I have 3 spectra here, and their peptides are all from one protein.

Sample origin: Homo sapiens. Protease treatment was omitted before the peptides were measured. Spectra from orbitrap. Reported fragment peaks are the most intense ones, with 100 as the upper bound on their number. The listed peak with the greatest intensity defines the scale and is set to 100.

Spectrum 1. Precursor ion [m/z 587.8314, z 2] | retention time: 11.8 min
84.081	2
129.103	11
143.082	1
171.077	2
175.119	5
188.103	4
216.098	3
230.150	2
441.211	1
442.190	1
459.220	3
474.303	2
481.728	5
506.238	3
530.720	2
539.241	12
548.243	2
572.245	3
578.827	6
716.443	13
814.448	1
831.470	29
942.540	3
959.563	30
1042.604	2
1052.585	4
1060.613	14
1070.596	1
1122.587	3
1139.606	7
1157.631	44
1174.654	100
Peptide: NTKDKNTVVR
Confidence: 0.99
Could also be: none
Explained peaks:
* 84.081 = immonium K-NH3
* 175.119 = y1
* 188.103 = a2
* 216.098 = b2
* 441.211 = b4-H2O
* 442.190 = b4-NH3
* 459.220 = b4
* 474.303 = y4
* 578.827 = precursor-H2O²⁺
* 716.443 = y6
* 814.448 = y7-NH3
* 831.470 = y7
* 942.540 = y8-NH3
* 959.563 = y8
* 1042.604 = y9-H2O
* 1060.613 = y9
* 1174.654 = precursor

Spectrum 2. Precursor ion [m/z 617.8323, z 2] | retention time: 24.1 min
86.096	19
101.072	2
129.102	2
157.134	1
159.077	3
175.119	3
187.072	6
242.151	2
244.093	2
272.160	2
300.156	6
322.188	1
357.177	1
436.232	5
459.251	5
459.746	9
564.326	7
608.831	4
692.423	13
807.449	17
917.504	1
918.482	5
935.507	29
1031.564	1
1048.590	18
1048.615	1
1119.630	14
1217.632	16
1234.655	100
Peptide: DAIQDKKNFR
Confidence: 0.99
Could also be: none
Explained peaks:
* 86.096 = immonium L/I
* 101.072 = immonium Q
* 159.077 = a2
* 175.119 = y1
* 187.072 = b2
* 242.151 = IQ internal
* 244.093 = QD internal
* 272.160 = a3
* 300.156 = b3
* 322.188 = y2
* 357.177 = IQD internal
* 436.232 = y3
* 459.251 = y7-H2O²⁺
* 459.746 = y7-NH3²⁺
* 564.326 = y4
* 608.831 = precursor-H2O²⁺
* 692.423 = y5
* 807.449 = y6
* 917.504 = y7-H2O
* 918.482 = y7-NH3
* 935.507 = y7
* 1031.564 = y8-NH3
* 1048.590 = y8
* 1119.630 = y9
* 1234.655 = precursor

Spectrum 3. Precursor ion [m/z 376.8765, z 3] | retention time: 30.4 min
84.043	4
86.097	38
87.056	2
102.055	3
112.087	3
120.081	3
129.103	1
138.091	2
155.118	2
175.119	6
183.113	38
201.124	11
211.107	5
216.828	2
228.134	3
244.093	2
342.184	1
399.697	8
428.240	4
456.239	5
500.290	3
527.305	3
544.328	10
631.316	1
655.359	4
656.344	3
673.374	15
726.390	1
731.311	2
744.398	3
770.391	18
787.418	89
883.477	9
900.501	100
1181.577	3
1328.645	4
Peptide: EVLNEVNRR
Confidence: 0.99
Could also be: none
Explained peaks:
* 86.097 = immonium L/I
* 87.056 = immonium N
* 102.055 = a1
* 112.087 = immonium R-NH3
* 175.119 = y1
* 201.124 = a2
* 211.107 = b2-H2O
* 228.134 = LN internal
* 244.093 = NE internal
* 428.240 = y3-NH3
* 456.239 = b4
* 500.290 = y8²⁺
* 527.305 = y4-NH3
* 544.328 = y4
* 655.359 = y5-H2O
* 656.344 = y5-NH3
* 673.374 = y5
* 770.391 = y6-NH3
* 787.418 = y6
* 883.477 = y7-NH3
* 900.501 = y7

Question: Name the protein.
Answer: Stalled ribosome sensor GCN1 (GCN1, Q92616).